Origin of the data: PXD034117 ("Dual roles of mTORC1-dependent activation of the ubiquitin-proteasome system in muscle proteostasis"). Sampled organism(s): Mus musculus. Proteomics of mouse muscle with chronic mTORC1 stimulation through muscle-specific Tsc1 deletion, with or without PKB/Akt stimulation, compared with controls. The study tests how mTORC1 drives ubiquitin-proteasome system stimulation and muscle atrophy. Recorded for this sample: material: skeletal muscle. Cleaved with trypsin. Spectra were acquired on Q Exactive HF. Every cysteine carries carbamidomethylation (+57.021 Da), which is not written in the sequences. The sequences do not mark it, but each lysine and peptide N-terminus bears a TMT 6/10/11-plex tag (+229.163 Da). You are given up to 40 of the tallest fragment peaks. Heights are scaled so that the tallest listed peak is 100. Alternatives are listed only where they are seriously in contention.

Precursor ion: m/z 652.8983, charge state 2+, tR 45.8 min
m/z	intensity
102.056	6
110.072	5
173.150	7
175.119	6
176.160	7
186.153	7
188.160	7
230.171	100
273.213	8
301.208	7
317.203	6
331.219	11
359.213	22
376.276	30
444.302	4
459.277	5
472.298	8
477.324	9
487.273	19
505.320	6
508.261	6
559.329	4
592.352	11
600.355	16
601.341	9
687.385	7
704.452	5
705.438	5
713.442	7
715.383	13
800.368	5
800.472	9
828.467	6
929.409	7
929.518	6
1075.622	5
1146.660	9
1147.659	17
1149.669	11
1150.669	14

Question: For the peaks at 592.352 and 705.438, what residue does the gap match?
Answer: Spacing 113.086 -> leucine or isoleucine (L/I), residue mass 113.084.

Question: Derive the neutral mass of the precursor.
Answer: With 1.00728 as the proton mass, (m/z − 1.00728) × 2 = 1303.782 Da.

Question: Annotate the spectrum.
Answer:
y1 +K: 376.28
y2 +E: 505.32
y3 +S: 592.35
y4 +I: 705.44
b1 +A: 301.21
b3 +GE: 487.27
b4 +L: 600.36
b5 +I: 713.44
b6 +S: 800.47
b7 +E: 929.52
a1: 273.21
a3: 459.28
imm(E): 102.06
cleaved tag: 230.17

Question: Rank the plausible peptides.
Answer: AGELISEK
Probability: 99%
Could also be: none close

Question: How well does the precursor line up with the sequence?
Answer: Using the theoretical m/z of 652.8949, one obtains an error of +5.2 ppm.

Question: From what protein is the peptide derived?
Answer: Nebulin-related-anchoring protein (Nrap, Q80XB4), residues 949 to 956.